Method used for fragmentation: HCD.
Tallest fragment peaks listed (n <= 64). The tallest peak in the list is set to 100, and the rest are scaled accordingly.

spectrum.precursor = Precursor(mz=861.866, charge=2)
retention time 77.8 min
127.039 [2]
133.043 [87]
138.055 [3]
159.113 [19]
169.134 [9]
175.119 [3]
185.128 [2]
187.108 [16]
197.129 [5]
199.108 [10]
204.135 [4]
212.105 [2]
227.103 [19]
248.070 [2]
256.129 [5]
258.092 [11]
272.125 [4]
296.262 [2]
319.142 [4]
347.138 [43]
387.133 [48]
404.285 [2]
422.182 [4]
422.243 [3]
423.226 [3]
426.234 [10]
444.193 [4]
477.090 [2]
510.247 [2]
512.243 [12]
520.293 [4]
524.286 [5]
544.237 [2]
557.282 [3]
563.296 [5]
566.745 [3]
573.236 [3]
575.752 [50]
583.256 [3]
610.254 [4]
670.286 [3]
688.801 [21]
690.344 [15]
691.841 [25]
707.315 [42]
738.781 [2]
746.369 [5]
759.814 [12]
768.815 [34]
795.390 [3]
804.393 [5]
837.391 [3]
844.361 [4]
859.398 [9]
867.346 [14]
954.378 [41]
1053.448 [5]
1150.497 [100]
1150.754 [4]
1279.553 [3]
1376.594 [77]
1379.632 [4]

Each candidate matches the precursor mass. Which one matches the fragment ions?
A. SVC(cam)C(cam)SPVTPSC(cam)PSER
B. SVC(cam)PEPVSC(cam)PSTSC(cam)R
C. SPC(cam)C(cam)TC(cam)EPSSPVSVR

Candidate B, SVC(cam)PEPVSC(cam)PSTSC(cam)R. Matched b and y ions per candidate: 6 for A, 17 for B and 1 for C.

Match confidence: 99%
Assigned peaks: 175.12 y1 | 422.18 y3 | 707.32 y6 | 867.35 y7 | 954.38 y8 | 1053.45 y9 | 1150.50 y10 | 575.75 y10 2+ | 1279.55 y11 | 1376.59 y12 | 688.80 y12 2+ | 768.82 y13 2+ | 187.11 b2 | 347.14 b3 | 444.19 b4 | 573.24 b5 | 670.29 b6 | 566.75 y10-H2O 2+ | 759.81 y13-H2O 2+ | 159.11 a2 | 319.14 a3 | 169.13 int. PV-CO | 197.13 int. PV | 199.11 int. PE-CO | 227.10 int. PE | 248.07 int. SC(cam) | 258.09 int. C(cam)P | 387.13 int. C(cam)PE | 423.23 int. PEPV | 133.04 immonium C(cam)